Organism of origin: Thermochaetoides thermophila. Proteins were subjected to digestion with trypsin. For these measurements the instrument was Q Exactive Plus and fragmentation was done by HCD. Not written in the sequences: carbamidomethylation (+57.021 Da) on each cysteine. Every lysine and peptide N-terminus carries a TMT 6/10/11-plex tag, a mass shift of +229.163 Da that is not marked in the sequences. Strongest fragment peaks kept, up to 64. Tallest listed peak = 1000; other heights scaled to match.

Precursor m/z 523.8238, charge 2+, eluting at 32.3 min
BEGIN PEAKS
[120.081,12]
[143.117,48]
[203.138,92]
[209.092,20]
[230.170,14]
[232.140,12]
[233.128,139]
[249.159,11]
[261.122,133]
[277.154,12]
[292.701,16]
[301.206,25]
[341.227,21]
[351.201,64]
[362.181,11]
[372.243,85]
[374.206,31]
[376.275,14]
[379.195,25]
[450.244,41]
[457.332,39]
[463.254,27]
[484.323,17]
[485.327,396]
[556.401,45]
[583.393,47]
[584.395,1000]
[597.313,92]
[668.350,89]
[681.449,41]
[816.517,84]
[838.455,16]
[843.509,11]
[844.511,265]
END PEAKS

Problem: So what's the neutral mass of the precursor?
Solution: 1045.633 Da, calculated as (m/z − 1.00728) × 2.

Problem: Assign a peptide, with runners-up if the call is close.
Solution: AALVPYLA (prob. 99%)

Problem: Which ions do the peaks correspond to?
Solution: 203.138: y2; 463.254: y4; 301.206: b1; 372.243: b2; 485.327: b3; 584.395: b4; 681.449: b5; 844.511: b6; 457.332: a3; 556.401: a4; 816.517: a6; 233.128: internal PY-CO; 249.159: internal YL-CO; 261.122: internal PY; 277.154: internal YL; 374.206: internal PYL; 230.170: cleaved tag

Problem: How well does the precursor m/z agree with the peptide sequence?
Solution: Since the calculated m/z is 523.8260, the error works out to -4.2 ppm.

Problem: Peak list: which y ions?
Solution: y2 and y4.

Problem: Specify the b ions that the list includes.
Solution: b1, b2, b3, b4, b5 and b6.